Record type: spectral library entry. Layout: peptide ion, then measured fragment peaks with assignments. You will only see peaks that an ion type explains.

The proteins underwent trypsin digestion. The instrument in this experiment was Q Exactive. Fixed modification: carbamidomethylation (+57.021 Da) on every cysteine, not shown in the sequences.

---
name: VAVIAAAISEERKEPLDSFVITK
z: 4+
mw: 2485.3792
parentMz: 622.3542
mz: [171.113,143.118,1777.941,248.161,129.103,1962.058,147.113,214.119,120.081,284.198,361.245,256.166,130.087,1052.571,102.056,694.422,270.182,1017.044,326.171,327.206,230.151,355.234,1019.571]
abundance: [1.000,0.778,0.525,0.378,0.300,0.286,0.267,0.235,0.221,0.202,0.186,0.185,0.161,0.158,0.158,0.145,0.143,0.122,0.110,0.095,0.094,0.091,0.088]
label: ["b2","a2","y15","y2","y1-H2O","y17","y1","internal-AAA","imm F","internal-AVI","y3","internal-IAA","y1-NH3","y19 2+","imm E","y6","b3","y18 2+","internal-PLD","internal-IAAA","y2-H2O","internal-AVIA","y9"]
Confidence in the match: firm, 99%

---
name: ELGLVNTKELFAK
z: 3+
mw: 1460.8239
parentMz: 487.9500
mz: [143.118,129.103,215.140,950.534,120.081,147.113,130.087,225.124,171.113,1049.603,836.491,933.508,218.150,735.439,607.347,102.056,365.219,214.119,478.303,837.482,1219.707,243.134,589.332,473.236,230.150,200.140,216.098,188.104,270.181,395.228,201.124]
abundance: [1.000,0.958,0.763,0.684,0.645,0.615,0.529,0.424,0.394,0.364,0.356,0.333,0.312,0.281,0.276,0.245,0.214,0.157,0.149,0.149,0.147,0.121,0.114,0.098,0.089,0.085,0.070,0.058,0.042,0.033,0.033]
label: ["internal-LG-CO","y1-H2O","a2","y8","imm F","y1","y1-NH3","b2-H2O","internal-LG","y9","y7","y8-NH3","y2","y6","y5","a1","y3","internal-VN","y4","b8-H2O","y11","b2","y5-H2O","internal-NTKE","internal-TK","y2-H2O","internal-NT","internal-NT-CO","internal-GLV","b4-H2O","y2-NH3"]
Confidence in the match: firm, 99%